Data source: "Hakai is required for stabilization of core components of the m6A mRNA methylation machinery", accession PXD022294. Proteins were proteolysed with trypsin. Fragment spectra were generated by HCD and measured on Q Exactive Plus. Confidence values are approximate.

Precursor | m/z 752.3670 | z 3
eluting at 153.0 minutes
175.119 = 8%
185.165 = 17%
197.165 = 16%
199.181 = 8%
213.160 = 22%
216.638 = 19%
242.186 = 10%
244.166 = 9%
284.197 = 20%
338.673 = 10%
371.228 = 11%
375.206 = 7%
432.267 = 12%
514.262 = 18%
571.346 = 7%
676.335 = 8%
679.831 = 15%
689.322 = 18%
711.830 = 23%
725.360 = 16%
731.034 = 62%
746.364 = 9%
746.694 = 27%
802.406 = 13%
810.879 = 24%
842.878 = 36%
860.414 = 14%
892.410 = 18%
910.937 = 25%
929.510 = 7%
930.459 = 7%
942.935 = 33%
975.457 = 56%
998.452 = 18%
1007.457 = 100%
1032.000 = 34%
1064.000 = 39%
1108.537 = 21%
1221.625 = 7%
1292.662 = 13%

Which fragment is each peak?
175.119 y1, 432.267 y3, 216.638 y3++, 676.335 y5, 338.673 y5++, 711.830 y11++, 842.878 y13++, 892.410 y14++, 942.935 y15++, 1007.457 y16++, 1064.000 y17++, 242.186 b2, 371.228 b3, 571.346 b5, 679.831 y11-CH4SO++, 810.879 y13-CH4SO++, 860.414 y14-CH4SO++, 910.937 y15-CH4SO++, 975.457 y16-CH4SO++, 998.452 y16-H2O++, 1032.000 y17-CH4SO++, 731.034 parent-CH4SO+++, 746.364 parent-H2O+++, 746.694 parent-NH3+++

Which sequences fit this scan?
KIETVFDIM(+15.99)ELEDEDRTR 99%

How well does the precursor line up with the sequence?
Error +0.2 ppm vs. calculated m/z 752.3669.

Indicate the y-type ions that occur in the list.
y1, y3, y5, y11, y13, y14, y15, y16 and y17.